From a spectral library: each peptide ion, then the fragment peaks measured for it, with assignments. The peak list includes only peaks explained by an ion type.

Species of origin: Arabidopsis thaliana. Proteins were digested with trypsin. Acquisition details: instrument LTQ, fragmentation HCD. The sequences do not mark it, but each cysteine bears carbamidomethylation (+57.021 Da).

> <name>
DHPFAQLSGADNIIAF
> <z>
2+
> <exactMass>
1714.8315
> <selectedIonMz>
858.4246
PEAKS
101.071 -> I=93 <immonium Q>
110.071 -> I=90 <immonium H>
120.081 -> I=358 <immonium F>
166.086 -> I=485 <y1>
237.123 -> I=473 <y2>
240.133 -> I=83 <internal LSG-H2O>
244.092 -> I=105 <internal GAD>
253.093 -> I=745 <b2>
258.144 -> I=999 <internal LSG>
301.114 -> I=87 <internal ADN>
331.124 -> I=113 <internal SGAD>
350.206 -> I=94 <y3>
358.135 -> I=175 <internal GADN>
468.222 -> I=174 <b9-H2O^2>
497.217 -> I=98 <b4>
512.745 -> I=126 <b10^2>
557.309 -> I=73 <internal PFAQL>
568.248 -> I=155 <b5>
570.259 -> I=186 <b11^2>
618.271 -> I=98 <b12-H2O^2>
618.771 -> I=148 <b12-NH3^2>
627.279 -> I=433 <b12^2>
674.819 -> I=94 <b13-H2O^2>
675.314 -> I=116 <b13-NH3^2>
683.822 -> I=691 <b13^2>
696.309 -> I=271 <b6>
809.393 -> I=423 <b7>
878.416 -> I=87 <b8-H2O>
896.422 -> I=188 <b8>
953.445 -> I=125 <b9>
1024.481 -> I=162 <b10>
1139.513 -> I=219 <b11>
1253.553 -> I=631 <b12>
1366.639 -> I=313 <b13>
P(correct): 99%

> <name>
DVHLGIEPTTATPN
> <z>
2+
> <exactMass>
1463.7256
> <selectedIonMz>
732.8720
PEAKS
102.055 -> I=27 <immonium E>
110.071 -> I=64 <immonium H>
133.060 -> I=63 <y1>
143.118 -> I=64 <internal LG-CO>
171.113 -> I=37 <internal LG>
173.092 -> I=33 <internal TA>
181.097 -> I=23 <internal PT-H2O>
199.107 -> I=35 <internal PT>
212.103 -> I=21 <y2-H2O>
213.086 -> I=94 <y2-NH3>
227.102 -> I=36 <internal EP>
230.113 -> I=999 <y2>
251.149 -> I=24 <internal HL>
331.160 -> I=83 <y3>
352.160 -> I=116 <b3>
384.186 -> I=16 <y4-H2O>
465.246 -> I=52 <b4>
522.266 -> I=62 <b5>
635.352 -> I=80 <b6>
675.351 -> I=16 <y13^2>
683.329 -> I=28 <y7-H2O>
723.857 -> I=45 <parent-H2O^2>
764.392 -> I=183 <b7>
1045.534 -> I=21 <b10-H2O>
1063.548 -> I=16 <b10>
1116.567 -> I=24 <b11-H2O>
1134.576 -> I=37 <b11>
1217.615 -> I=60 <b12-H2O>
1235.620 -> I=62 <b12>
P(correct): 99%

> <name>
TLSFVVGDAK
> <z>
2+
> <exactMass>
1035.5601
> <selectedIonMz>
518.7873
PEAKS
120.081 -> I=233 <immonium F>
129.102 -> I=262 <y1-H2O>
130.086 -> I=63 <y1-NH3>
147.112 -> I=134 <y1>
187.143 -> I=999 <a2>
201.122 -> I=449 <y2-NH3>
215.138 -> I=221 <b2>
218.150 -> I=192 <y2>
334.176 -> I=103 <internal SFV>
390.201 -> I=100 <y4>
431.225 -> I=74 <b4-H2O>
489.266 -> I=163 <y5>
588.336 -> I=99 <y6>
735.402 -> I=75 <y7>
822.432 -> I=322 <y8>
P(correct): 99%

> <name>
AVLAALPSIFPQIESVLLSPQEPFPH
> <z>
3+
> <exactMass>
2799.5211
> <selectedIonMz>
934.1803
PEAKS
120.080 -> I=180 <immonium F>
143.117 -> I=73 <a2>
156.075 -> I=90 <y1>
171.112 -> I=147 <b2>
235.119 -> I=111 <y2-H2O>
253.128 -> I=538 <y2>
256.164 -> I=229 <internal LAA>
280.164 -> I=93 <internal LPS-H2O>
284.196 -> I=301 <b3>
298.175 -> I=173 <internal LPS>
339.200 -> I=120 <internal PQI>
355.160 -> I=125 <internal PQE>
355.233 -> I=374 <b4>
369.248 -> I=77 <internal LAAL>
398.275 -> I=225 <a5>
426.206 -> I=82 <y7^2>
426.269 -> I=999 <b5>
442.193 -> I=51 <internal SPQE>
445.244 -> I=122 <internal PSIF>
468.243 -> I=259 <internal PQIE>
497.248 -> I=415 <y4>
511.358 -> I=187 <a6>
539.353 -> I=571 <b6>
555.277 -> I=56 <internal PQIES>
599.276 -> I=63 <internal PQEPF>
608.279 -> I=86 <y5-H2O>
670.352 -> I=79 <internal PSIFPQ>
754.343 -> I=47 <y6>
851.401 -> I=641 <y7>
938.435 -> I=591 <y8>
1051.517 -> I=316 <y9>
1164.600 -> I=268 <y10>
1350.701 -> I=86 <y12>
1479.740 -> I=52 <y13>
1817.927 -> I=62 <y16>
P(correct): 99%